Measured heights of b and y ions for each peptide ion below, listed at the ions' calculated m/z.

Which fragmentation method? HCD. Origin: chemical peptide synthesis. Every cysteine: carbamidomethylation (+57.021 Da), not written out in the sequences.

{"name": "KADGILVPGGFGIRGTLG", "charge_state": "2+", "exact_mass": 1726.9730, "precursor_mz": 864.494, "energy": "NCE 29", "peaks": [[200.139, 2, "b2"], [315.166, 9, "b3"], [372.188, 2, "b4"], [485.272, 16, "b5"], [598.356, 14, "b6"], [673.399, 1, "y7"], [691.401, 1, "b14 2+"], [697.424, 36, "b7"], [826.978, 1, "b17 2+"], [877.489, 1, "y9"], [934.510, 3, "y10"], [1031.563, 100, "y11"], [1130.632, 15, "y12"], [1243.716, 14, "y13"], [1413.821, 2, "y15"]]}

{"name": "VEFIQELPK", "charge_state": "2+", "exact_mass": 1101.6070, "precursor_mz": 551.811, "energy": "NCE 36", "peaks": [[147.113, 12, "y1"], [229.118, 100, "b2"], [244.166, 95, "y2"], [357.250, 24, "y3"], [376.187, 13, "b3"], [486.292, 16, "y4"], [614.351, 41, "y5"], [727.435, 31, "y6"], [874.503, 48, "y7"], [1003.546, 13, "y8"]]}

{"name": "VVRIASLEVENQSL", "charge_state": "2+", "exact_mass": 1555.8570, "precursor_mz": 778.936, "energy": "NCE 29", "peaks": [[132.102, 10, "y1"], [199.144, 3, "b2"], [219.134, 22, "y2"], [347.193, 12, "y3"], [355.245, 12, "b3"], [434.766, 11, "b8 2+"], [461.235, 10, "y4"], [468.329, 6, "b4"], [484.300, 13, "b9 2+"], [539.366, 27, "b5"], [548.822, 9, "b10 2+"], [590.278, 6, "y5"], [605.843, 10, "b11 2+"], [626.398, 11, "b6"], [669.872, 47, "b12 2+"], [689.346, 4, "y6"], [713.388, 17, "b13 2+"], [739.482, 38, "b7"], [868.525, 100, "b8"], [967.594, 83, "b9"], [1096.636, 79, "b10"], [1202.626, 2, "y11"], [1210.679, 38, "b11"], [1338.738, 16, "b12"], [1358.727, 3, "y12"]]}

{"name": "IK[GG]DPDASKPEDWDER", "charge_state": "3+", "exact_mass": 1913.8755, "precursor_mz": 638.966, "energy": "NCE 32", "peaks": [[175.119, 11, "y1"], [304.162, 41, "y2"], [356.229, 8, "b2"], [471.256, 15, "b3"], [473.699, 17, "y7 2+"], [537.746, 6, "y8 2+"], [581.262, 3, "y9 2+"], [605.268, 15, "y4"], [616.781, 9, "y10 2+"], [674.294, 4, "y11 2+"], [720.295, 12, "y5"], [722.821, 48, "y12 2+"], [754.373, 7, "b6"], [780.334, 18, "y13 2+"], [806.368, 3, "b13 2+"], [841.405, 9, "b7"], [849.337, 10, "y6"], [901.403, 11, "y14 2+"], [946.390, 100, "y7"], [969.500, 2, "b8"], [1074.485, 5, "y8"], [1161.517, 8, "y9"], [1232.554, 3, "y10"], [1347.581, 2, "y11"], [1444.634, 4, "y12"]]}

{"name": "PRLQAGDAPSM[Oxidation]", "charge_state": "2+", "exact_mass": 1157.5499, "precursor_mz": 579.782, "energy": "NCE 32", "peaks": [[166.053, 36, "y1"], [253.085, 24, "y2"], [254.161, 5, "b2"], [350.138, 70, "y3"], [367.245, 1, "b3"], [369.698, 8, "b7 2+"], [405.217, 4, "b8 2+"], [421.175, 8, "y4"], [453.743, 3, "b9 2+"], [495.304, 7, "b4"], [497.259, 1, "b10 2+"], [566.341, 5, "b5"], [623.362, 4, "b6"], [738.389, 100, "b7"], [809.426, 91, "b8"], [993.511, 9, "b10"]]}

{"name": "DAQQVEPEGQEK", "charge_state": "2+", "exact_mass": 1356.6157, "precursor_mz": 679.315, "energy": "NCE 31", "peaks": [[147.113, 7, "y1"], [187.071, 23, "b2"], [276.155, 4, "y2"], [315.130, 30, "b3"], [344.169, 4, "y6 2+"], [443.188, 24, "b4"], [461.235, 17, "y4"], [542.257, 16, "b5"], [586.283, 2, "y10 2+"], [590.278, 5, "y5"], [671.299, 4, "b6"], [687.331, 100, "y6"], [816.373, 50, "y7"], [915.442, 43, "y8"], [1043.500, 18, "y9"]]}

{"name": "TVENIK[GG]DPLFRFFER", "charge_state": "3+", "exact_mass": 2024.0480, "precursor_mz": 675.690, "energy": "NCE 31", "peaks": [[175.119, 9, "y1"], [201.123, 39, "b2"], [330.166, 5, "b3"], [444.209, 5, "b4"], [556.306, 100, "y8 2+"], [613.819, 14, "y9 2+"], [734.888, 42, "y10 2+"], [791.430, 20, "y11 2+"], [848.452, 41, "y12 2+"], [912.973, 96, "y13 2+"], [914.458, 9, "b7"], [962.507, 4, "y14 2+"], [1111.605, 7, "y8"]]}

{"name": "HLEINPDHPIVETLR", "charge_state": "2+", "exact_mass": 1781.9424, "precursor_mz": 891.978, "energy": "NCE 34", "peaks": [[175.119, 36, "y1"], [251.150, 85, "b2"], [380.193, 36, "b3"], [389.251, 10, "y3"], [493.277, 21, "b4"], [588.822, 9, "y10 2+"], [607.320, 21, "b5"], [819.400, 9, "b7"], [823.449, 6, "y14 2+"], [827.499, 52, "y7"], [964.557, 100, "y8"], [1176.637, 66, "y10"], [1290.680, 24, "y11"], [1403.764, 22, "y12"], [1532.807, 18, "y13"]]}

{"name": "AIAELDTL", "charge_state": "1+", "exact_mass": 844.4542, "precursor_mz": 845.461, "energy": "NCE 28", "peaks": [[185.128, 9, "b2"], [233.150, 7, "y2"], [256.166, 18, "b3"], [348.177, 5, "y3"], [385.208, 100, "b4"], [461.261, 20, "y4"], [498.292, 66, "b5"], [590.303, 22, "y5"], [613.319, 75, "b6"], [661.340, 26, "y6"], [714.367, 90, "b7"]]}

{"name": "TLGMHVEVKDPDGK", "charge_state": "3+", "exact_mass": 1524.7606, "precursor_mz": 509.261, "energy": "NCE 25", "peaks": [[204.134, 12, "y2"], [215.139, 13, "b2"], [272.160, 3, "b3"], [379.706, 6, "y7 2+"], [416.214, 15, "y4"], [531.241, 2, "y5"], [555.784, 9, "b10 2+"], [562.291, 8, "y10 2+"], [627.811, 3, "y11 2+"], [656.322, 100, "y12 2+"], [659.336, 3, "y6"], [661.824, 12, "b12 2+"], [712.864, 8, "y13 2+"], [768.371, 3, "b7"], [867.439, 2, "b8"], [887.447, 4, "y8"], [986.515, 3, "y9"]]}

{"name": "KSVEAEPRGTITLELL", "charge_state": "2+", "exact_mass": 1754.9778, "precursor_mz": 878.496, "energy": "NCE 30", "peaks": [[132.102, 4, "y1"], [216.134, 5, "b2"], [245.186, 14, "y2"], [315.203, 3, "b3"], [374.229, 1, "y3"], [444.245, 5, "b4"], [515.282, 4, "b5"], [528.278, 2, "b10 2+"], [584.820, 4, "b11 2+"], [621.359, 2, "y11 2+"], [635.344, 16, "b12 2+"], [644.325, 11, "b6"], [691.886, 23, "b13 2+"], [756.407, 100, "b14 2+"], [812.949, 46, "b15 2+"], [897.479, 1, "b8"], [1055.548, 1, "b10"], [1112.667, 16, "y10"], [1168.632, 6, "b11"], [1241.710, 4, "y11"], [1269.680, 3, "b12"], [1312.747, 5, "y12"], [1382.764, 3, "b13"], [1441.790, 3, "y13"], [1511.806, 4, "b14"]]}

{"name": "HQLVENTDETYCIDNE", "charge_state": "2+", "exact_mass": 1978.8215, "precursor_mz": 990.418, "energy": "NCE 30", "peaks": [[148.060, 16, "y1"], [262.103, 72, "y2"], [266.125, 64, "b2"], [377.130, 36, "y3"], [379.209, 49, "b3"], [469.222, 10, "b8 2+"], [478.277, 92, "b4"], [490.214, 17, "y4"], [533.744, 16, "b9 2+"], [584.267, 37, "b10 2+"], [607.320, 64, "b5"], [650.245, 25, "y5"], [721.363, 39, "b6"], [745.814, 7, "b12 2+"], [813.308, 12, "y6"], [822.410, 39, "b7"], [937.437, 80, "b8"], [1066.480, 100, "b9"], [1167.528, 93, "b10"], [1330.591, 94, "b11"], [1490.622, 64, "b12"], [1603.706, 17, "b13"], [1718.733, 9, "b14"]]}

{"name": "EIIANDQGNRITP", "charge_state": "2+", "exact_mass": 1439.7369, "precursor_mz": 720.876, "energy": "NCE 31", "peaks": [[116.071, 55, "y1"], [217.118, 40, "y2"], [243.134, 100, "b2"], [356.218, 29, "b3"], [427.255, 8, "b4"], [486.303, 5, "y4"], [556.278, 7, "b10 2+"], [600.346, 4, "y5"], [657.368, 27, "y6"], [785.426, 33, "y7"], [841.405, 4, "b8"], [900.453, 33, "y8"], [1014.496, 60, "y9"], [1085.533, 90, "y10"], [1111.549, 10, "b10"], [1198.617, 33, "y11"], [1224.633, 12, "b11"], [1325.681, 16, "b12"]]}